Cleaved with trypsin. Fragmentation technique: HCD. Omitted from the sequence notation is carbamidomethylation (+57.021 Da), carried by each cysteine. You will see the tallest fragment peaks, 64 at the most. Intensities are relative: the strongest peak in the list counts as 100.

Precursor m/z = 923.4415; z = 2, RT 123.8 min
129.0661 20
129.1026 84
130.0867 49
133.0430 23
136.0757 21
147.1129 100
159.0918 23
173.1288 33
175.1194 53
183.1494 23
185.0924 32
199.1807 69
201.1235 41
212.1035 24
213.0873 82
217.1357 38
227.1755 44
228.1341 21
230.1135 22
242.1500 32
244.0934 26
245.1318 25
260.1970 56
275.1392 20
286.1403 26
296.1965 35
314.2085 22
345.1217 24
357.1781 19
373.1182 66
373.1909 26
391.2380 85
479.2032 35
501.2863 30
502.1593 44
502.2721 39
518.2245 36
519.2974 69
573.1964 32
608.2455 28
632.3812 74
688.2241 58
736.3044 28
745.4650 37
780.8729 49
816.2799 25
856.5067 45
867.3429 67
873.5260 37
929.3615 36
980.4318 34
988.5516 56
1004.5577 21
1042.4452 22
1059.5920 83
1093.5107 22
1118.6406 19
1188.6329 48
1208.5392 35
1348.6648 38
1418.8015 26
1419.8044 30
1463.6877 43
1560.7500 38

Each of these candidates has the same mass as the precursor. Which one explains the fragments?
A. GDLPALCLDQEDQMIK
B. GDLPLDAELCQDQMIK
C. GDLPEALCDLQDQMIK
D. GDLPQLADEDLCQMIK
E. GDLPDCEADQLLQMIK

GDLPDCEADQLLQMIK, labeled E. Matched b and y ions stand at 8 for A, 8 for B, 8 for C, 8 for D and 15 for E.

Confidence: 99%
Fragment assignments: y(1)-H2O 129.1026 | y(1)-NH3 130.0867 | imm. C(cam) 133.0430 | y(1) 147.1129 | y(2) 260.1970 | b(3) 286.1403 | int(DQL) 357.1781 | int(PDC) 373.1182 | int(LQM) 373.1909 | y(3) 391.2380 | y(4)-H2O 501.2863 | int(PDCE) 502.1593 | y(4)-NH3 502.2721 | y(4) 519.2974 | int(PDCEA) 573.1964 | y(5) 632.3812 | int(PDCEAD) 688.2241 | y(6) 745.4650 | y(13)^2+ 780.8729 | y(7) 873.5260 | y(8) 988.5516 | y(9) 1059.5920 | y(10) 1188.6329 | y(11) 1348.6648 | y(12) 1463.6877 | y(13) 1560.7500